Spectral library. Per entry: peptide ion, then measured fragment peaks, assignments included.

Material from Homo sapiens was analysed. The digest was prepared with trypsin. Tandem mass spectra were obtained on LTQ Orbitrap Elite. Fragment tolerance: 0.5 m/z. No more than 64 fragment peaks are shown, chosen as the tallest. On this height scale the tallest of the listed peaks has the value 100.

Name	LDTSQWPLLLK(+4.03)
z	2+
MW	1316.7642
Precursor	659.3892
n,MZ,Abundance (%),Ion
1,1167.71,11,b10
2,1089.62,13,y9
3,1056.76,6,
4,1055.81,7,b9 isotope
5,1054.66,10,b9
6,1042.52,13,
7,1041.47,16,
8,988.67,17,y8
9,942.59,7,
10,941.57,6,b8
11,907.60,23,
12,906.59,73,
13,905.60,73,
14,902.61,7,y7 isotope
15,901.68,31,y7
16,881.00,7,
17,855.46,6,
18,829.68,6,
19,828.47,14,b7
20,821.15,6,
21,811.87,9,
22,803.35,8,
23,802.42,8,
24,774.51,10,y6 isotope
25,773.52,80,y6
26,772.56,11,
27,759.59,9,
28,731.45,25,b6
29,723.24,7,
30,719.93,7,
31,713.47,7,b6-H2O
32,704.55,6,
33,650.42,97,precursor-H2O++
34,649.69,42,
35,647.44,13,
36,644.57,17,
37,641.51,100,
38,640.37,15,
39,631.27,14,
40,615.64,15,
41,587.46,64,y5
42,586.54,13,
43,545.31,42,b5
44,536.43,14,
45,528.15,14,
46,527.31,16,b5-H2O
47,510.21,19,
48,490.31,10,y4
49,478.30,6,
50,453.29,7,
51,451.45,6,y7++
52,412.23,12,
53,411.19,25,
54,399.21,7,b4-H2O
55,393.50,9,
56,383.21,9,
57,381.12,6,
58,330.30,7,b3
59,299.21,6,
60,298.13,19,
61,276.03,5,
62,264.20,9,y2
63,261.22,5,
64,229.17,5,b2
$$$$
Estimated confidence: 99%